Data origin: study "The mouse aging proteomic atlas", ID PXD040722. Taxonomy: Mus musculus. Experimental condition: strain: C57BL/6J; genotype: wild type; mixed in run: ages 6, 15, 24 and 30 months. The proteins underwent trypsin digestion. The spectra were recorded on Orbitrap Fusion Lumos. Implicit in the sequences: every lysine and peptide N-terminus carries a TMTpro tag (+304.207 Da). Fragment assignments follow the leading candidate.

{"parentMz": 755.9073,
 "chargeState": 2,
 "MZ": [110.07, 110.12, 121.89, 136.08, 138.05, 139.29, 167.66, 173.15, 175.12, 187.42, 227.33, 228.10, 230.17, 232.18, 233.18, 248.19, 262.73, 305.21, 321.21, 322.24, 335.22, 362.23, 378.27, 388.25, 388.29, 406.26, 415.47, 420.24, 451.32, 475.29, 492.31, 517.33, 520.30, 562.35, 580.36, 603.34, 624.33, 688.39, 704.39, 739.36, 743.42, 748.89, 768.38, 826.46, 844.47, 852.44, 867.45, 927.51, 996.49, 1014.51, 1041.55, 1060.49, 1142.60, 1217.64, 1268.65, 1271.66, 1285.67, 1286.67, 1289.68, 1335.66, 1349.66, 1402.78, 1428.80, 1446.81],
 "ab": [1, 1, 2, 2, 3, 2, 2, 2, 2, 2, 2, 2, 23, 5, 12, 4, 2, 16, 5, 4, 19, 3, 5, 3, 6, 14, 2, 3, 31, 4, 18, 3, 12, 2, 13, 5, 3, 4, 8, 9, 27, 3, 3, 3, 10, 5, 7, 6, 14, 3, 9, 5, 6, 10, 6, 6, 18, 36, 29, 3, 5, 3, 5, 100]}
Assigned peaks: y1 +K 451.32, y2 +E 580.36, y3 +Y 743.42, y4 +T 844.47, b1 +T 406.26, b2 +N 520.30, b4 +M[Oxidation]T 768.38, b6 +YE 1060.49, y2-18 562.35, y4-18 826.46, y5-64 927.51, y6-64 1041.55, b3-64 603.34, b4-64 704.39, b5-64 867.45, b6-64 996.49, a1 378.27, a2 492.31, imm Y 136.08, intact tag 305.21
Proposed peptides: {"TNM[Oxidation]TYEK": 0.99}
Modifications: oxidation on M3; Chemical formula: C53[13C]14H109N11[15N]4O21S; Calculated mass: 1509.7994 Da; Intensity explained: 36%; Backbone bonds with an ion: 6 of 6; Protein: Transcription factor ETV6 (Etv6, P97360); Position in protein: 383-389; Species: Mus musculus; Neutral mass: 1509.800 Da